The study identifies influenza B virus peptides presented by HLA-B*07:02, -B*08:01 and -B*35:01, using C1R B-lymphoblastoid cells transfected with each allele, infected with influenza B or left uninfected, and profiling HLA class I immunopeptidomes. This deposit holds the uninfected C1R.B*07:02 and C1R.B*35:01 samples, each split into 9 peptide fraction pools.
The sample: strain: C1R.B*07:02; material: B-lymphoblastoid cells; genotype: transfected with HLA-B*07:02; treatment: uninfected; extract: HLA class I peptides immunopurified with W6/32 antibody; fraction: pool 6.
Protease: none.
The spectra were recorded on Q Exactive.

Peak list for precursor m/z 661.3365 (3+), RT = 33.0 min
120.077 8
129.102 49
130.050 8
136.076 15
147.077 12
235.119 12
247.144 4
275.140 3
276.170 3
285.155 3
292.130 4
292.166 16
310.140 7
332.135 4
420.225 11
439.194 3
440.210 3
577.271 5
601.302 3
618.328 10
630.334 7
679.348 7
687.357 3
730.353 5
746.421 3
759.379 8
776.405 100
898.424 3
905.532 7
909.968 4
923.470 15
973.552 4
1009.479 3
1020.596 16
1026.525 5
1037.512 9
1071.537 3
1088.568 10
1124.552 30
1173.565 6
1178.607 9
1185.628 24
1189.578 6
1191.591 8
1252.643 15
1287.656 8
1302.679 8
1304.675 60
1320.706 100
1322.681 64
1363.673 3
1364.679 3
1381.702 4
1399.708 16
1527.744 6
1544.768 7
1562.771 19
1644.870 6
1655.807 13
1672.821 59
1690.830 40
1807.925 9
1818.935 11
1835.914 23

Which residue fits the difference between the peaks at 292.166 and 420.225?
The gap equals 128.059 and corresponds to glutamine (Q), which has a residue mass of 128.059.

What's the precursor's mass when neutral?
Result 1980.988 Da; calc: (m/z − 1.00728) × 3.

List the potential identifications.
YKQYFKSNFPARAAYQ (secure, 99%)

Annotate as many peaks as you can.
y1 147.077; y2 310.140; y6 679.348; y7 776.405; y8 923.470; y9 1037.512; y10 1124.552; y11 1252.643; y12 1399.708; y13 1562.771; y14 1690.830; y15 1818.935; y15(2+) 909.968; b2 292.166; b3 420.225; b5 730.353; b15 1835.914; y1-17 130.050; y2-18 292.130; y7-17 759.379; y12-18 1381.702; y13-18 1544.768; y14-18 1672.821; b2-17 275.140; b9-17 1189.578; a15 1807.925; internal-FK 276.170; internal-QYF 439.194; internal-PARAAY 630.334; immonium Y 136.076
Probable co-eluting peptide: HPDVQKPNQFL [z=2] - b2 235.119; b5 577.271; y5 618.328; y6 746.421; y8 973.552; y9 1088.568; y10 1185.628; b10 1191.591